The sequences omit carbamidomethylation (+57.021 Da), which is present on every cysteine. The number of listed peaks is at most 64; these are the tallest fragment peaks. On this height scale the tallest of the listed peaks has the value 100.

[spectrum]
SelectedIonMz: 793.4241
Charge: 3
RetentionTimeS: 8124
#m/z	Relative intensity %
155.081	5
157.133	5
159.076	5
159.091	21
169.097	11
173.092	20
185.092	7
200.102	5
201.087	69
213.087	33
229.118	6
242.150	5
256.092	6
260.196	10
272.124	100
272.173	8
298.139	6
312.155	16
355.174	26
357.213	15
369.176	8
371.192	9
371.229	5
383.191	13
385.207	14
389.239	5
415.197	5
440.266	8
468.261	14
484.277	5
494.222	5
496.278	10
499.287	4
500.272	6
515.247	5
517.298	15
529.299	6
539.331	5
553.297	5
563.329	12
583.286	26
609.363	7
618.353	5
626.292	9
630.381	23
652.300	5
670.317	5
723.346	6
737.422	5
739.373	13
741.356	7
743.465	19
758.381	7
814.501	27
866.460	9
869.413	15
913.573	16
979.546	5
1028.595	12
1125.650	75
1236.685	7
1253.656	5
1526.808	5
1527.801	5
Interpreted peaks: 260.196 -> y2 +IK, 389.239 -> y3 +E, 517.298 -> y4 +Q, 630.381 -> y5 +L, 743.465 -> y6 +L, 814.501 -> y7 +A, 913.573 -> y8 +V, 1028.595 -> y9 +D, 1125.650 -> y10 +P, 563.329 -> y10^2, 1526.808 -> y14, 201.087 -> b2 +AE, 272.124 -> b3 +A, 385.207 -> b4 +L, 553.297 -> b6 +PA, 739.373 -> b7 +W, 371.229 -> y3-H2O, 499.287 -> y4-H2O, 500.272 -> y4-NH3, 1236.685 -> y11-NH3, 618.353 -> y11-H2O^2, 173.092 -> a2, 357.213 -> a4, 159.076 -> int(SA), 169.097 -> int(PA), 185.092 -> int(PD-CO), 200.102 -> int(AQ), 213.087 -> int(PD), 229.118 -> int(LD), 242.150 -> int(LQ), 312.155 -> int(PDV), 355.174 -> int(PAW), 371.192 -> int(LQE), 383.191 -> int(PDVA), 415.197 -> int(WLD), 468.261 -> int(LPAW), 484.277 -> int(LLQE), 496.278 -> int(PDVAL), 583.286 -> int(PAWLD), 609.363 -> int(PDVALL), 670.317 -> int(PAWLDS), 159.091 -> W immonium, 1527.801 -> y14 isotope
Possible peptides:
#1 AEALPAWLDSAQPDVALLQEIK | 99%
Molecular formula: C108H172N26O34; Calculated monoisotopic mass: 2377.2529 Da; Precursor mass error: -1.0 ppm; Share of listed intensity explained: 84%; Cleavages seen: 15 of 21; Precursor neutral mass: 2377.250 Da

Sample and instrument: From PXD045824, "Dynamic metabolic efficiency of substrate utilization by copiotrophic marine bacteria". Species in the dataset: Alteromonas macleodii and Ruegeria pomeroyi DSS-3. Experimental condition: strain: DSS-3; material: cells; medium: glucose + acetate. Digestion of the proteins employed trypsin. Instrument of acquisition: Orbitrap Fusion.